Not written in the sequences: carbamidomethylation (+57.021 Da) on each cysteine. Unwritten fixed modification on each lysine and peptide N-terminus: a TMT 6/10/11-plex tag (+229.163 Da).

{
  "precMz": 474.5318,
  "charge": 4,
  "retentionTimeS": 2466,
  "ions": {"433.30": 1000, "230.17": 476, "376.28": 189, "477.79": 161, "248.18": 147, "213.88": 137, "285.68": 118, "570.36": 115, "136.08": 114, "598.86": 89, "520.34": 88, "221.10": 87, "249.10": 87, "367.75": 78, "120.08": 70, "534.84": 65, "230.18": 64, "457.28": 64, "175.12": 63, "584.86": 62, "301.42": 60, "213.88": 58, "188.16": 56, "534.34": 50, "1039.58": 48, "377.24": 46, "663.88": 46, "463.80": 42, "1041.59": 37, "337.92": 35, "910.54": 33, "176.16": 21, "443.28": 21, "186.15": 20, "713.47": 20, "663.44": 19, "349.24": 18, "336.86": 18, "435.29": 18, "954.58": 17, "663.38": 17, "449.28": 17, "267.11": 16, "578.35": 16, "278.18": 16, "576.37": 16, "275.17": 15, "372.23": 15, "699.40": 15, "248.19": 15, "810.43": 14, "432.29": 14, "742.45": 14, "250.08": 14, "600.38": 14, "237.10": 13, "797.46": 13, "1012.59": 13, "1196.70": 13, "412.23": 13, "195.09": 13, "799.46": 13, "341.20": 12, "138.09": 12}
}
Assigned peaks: immonium F at 120.08, immonium Y at 136.08, int(HG) at 195.09, tag ion at 230.17, int(EH-18) at 249.10, int(EH) at 267.11, y3^2 at 285.68, y4-18^2 at 341.20, a1 at 349.24, b2^2 at 367.75, y1 at 376.28, b1 at 377.24, y2 at 433.30, b3^2 at 449.28, b4^2 at 477.79, b5^2 at 534.34, b5^2 iso1 at 534.84, y3 at 570.36, int(KYG) at 578.35, b6^2 at 598.86, b7^2 at 663.38, y4 at 699.40, y5-18 at 810.43, b4 at 954.58, b6 at 1196.70
Peptide call: FKYGIEEHGK
Match confidence: 99%
Modified residues: only the fixed ones
Formula: C80[13C]12H142N17[15N]3O22
Theoretical neutral mass: 1894.0921 Da
Backbone bonds with an ion: 9 of 9
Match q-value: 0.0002
Neutral mass: 1894.098 Da

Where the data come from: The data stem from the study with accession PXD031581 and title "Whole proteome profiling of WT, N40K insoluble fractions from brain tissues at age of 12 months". Organism of origin: Mus musculus. Sample details: run type: fraction series; material: hippocampus; time: 12 months of age; extract: RIPA-insoluble fraction (8 M urea, 2% SDS); tmt mix: wild type and N40K transgenic; fraction: 25. Digestion was done with trypsin. The instrument was Q Exactive HF, and the fragmentation method was HCD.